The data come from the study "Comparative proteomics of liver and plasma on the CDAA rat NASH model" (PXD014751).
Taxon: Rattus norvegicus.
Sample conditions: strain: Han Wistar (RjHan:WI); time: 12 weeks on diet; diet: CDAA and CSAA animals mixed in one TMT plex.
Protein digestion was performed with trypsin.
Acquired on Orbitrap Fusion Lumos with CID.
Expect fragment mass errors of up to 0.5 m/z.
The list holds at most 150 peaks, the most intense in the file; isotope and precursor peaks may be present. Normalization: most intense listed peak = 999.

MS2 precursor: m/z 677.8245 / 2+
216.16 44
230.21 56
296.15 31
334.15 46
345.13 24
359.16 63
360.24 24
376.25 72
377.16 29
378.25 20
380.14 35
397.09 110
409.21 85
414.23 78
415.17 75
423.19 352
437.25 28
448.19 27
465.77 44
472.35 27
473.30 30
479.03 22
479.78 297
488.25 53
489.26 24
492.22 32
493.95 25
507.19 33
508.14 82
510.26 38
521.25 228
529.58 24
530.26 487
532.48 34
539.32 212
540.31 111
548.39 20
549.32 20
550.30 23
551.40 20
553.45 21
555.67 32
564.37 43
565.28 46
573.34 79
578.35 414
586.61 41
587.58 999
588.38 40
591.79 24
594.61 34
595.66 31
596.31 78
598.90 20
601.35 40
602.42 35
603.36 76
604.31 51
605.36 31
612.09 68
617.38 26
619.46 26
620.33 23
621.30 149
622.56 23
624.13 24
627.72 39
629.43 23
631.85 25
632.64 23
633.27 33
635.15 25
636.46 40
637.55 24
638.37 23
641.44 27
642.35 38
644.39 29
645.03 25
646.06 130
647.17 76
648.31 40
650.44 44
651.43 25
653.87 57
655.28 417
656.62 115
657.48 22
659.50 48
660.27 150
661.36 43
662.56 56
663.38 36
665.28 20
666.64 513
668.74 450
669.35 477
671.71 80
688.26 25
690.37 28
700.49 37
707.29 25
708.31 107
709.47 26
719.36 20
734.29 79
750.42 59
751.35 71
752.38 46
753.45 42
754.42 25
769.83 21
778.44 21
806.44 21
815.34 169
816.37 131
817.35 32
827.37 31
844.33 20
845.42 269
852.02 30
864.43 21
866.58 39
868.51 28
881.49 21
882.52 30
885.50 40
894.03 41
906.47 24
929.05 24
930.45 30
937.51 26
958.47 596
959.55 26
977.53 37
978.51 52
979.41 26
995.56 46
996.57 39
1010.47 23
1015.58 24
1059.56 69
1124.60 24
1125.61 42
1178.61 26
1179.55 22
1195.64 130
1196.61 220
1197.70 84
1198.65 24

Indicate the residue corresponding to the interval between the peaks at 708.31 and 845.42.
Gap 137.11: histidine (H), residue mass 137.06.

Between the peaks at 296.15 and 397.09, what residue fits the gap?
The residue mass of threonine (T) is 101.05, which matches the gap of 100.94.

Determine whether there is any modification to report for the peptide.
Reportable modification: yes; a TMT 6/10/11-plex tag on the N-terminus.

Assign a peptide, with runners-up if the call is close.
[TMT6plex]-DFESHITNY
Posterior probability: 98%
Not ruled out: nothing close

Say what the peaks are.
587.58,b8++
958.47,b6
530.26,b7++
668.74,p-H2O++
423.19,b5++ or y7-H2O++
479.78,b6++
845.42,b5
621.30,b3
397.09,y3
708.31,b4
734.29,y6
603.36,b3-H2O
1059.56,b7
510.26,y4
380.14,y3-NH3
296.15,y2
827.37,b5-H2O
959.55,b6 isotope
709.47,b4 isotope
345.13,b1
1010.47,y8

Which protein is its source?
Eukaryotic translation initiation factor 3 subunit C (Eif3c, B5DFC8), residues 151 to 159.

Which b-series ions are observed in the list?
b1, b3, b4, b5, b6, b7 and b8.

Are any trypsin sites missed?
There are none.

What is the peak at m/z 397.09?
m/z 397.09: y3, the last 3 residues (TNY), charge 1+.